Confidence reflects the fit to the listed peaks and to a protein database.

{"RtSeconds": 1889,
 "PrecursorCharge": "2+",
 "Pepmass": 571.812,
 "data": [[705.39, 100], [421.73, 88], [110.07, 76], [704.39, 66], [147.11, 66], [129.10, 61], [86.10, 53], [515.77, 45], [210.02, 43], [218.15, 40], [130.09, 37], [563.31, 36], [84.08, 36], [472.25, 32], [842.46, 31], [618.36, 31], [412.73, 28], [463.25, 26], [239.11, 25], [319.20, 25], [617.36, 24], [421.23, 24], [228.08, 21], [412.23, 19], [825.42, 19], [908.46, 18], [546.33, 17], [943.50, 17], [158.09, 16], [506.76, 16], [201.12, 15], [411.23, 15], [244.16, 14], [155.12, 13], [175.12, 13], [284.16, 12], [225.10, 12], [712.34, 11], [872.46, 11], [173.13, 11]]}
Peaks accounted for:
y1 +K 147.11
y2 +A 218.15
y3 +T 319.20
y6 +GGL 546.33
y7 +A 617.36
y8 +S 704.39
y9^2+ +H 421.23
b2 +LS 201.12
y1-18 129.10
y1-17 130.09
y9-18^2+ 412.23
b3-18 284.16
a2 173.13
int. HS 225.10
int. TH 239.11
imm. K-17 84.08
imm. L/I 86.10
imm. H 110.07
Peptide candidates:
1) LSTHSAGGLTAK (99%)
Mods: none
Molecular formula: C48H83N15O17
Monoisotopic mass: 1141.6091 Da
Share of listed intensity explained: 49%
Measured neutral mass: 1141.609 Da
Order taken from the database: L1-S2, G7-L9

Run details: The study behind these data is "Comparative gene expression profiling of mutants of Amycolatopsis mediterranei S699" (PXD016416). Organism(s): Amycolatopsis mediterranei S699. Sample conditions: material: cells. Proteolytic enzyme: trypsin. Acquisition instrument: Q Exactive.